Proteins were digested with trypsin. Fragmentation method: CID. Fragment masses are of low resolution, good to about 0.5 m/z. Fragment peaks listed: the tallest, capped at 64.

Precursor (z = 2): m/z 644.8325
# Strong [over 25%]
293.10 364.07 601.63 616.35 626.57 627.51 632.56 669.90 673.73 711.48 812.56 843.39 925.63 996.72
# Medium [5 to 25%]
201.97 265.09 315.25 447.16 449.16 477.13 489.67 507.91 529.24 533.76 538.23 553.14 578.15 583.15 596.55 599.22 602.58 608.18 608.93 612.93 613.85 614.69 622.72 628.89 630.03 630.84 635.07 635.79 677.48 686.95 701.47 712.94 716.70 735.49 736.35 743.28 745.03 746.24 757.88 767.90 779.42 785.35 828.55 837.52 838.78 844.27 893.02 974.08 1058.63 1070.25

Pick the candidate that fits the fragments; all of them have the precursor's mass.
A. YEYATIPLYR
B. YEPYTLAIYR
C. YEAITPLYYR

YEAITPLYYR, option C. Matched b and y ions: 3 for A, 6 for B and 9 for C.

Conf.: very strong, 99%
Peak annotations: 711.48 y5 | 812.56 y6 | 925.63 y7 | 996.72 y8 | 293.10 b2 | 364.07 b3 | 477.13 b4 | 578.15 b5 | 265.09 a2 | 449.16 a4 | 635.79 prec-H2O^2